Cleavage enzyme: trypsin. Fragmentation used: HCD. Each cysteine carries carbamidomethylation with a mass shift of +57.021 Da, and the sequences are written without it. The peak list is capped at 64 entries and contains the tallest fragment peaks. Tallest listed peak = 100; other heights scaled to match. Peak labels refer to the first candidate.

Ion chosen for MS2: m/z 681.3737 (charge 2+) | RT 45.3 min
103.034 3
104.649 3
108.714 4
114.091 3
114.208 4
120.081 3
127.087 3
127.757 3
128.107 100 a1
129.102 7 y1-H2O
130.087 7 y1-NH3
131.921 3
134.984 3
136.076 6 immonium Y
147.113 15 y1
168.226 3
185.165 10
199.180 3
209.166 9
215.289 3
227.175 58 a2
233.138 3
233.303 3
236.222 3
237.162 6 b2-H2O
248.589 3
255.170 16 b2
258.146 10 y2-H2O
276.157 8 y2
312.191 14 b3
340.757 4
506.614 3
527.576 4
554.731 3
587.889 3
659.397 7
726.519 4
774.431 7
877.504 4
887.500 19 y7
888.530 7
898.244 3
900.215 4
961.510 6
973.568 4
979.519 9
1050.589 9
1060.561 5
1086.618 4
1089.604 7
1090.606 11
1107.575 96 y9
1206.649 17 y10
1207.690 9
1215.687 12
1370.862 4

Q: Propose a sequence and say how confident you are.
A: (ac)-LVGYLDRNLEK, probability 99%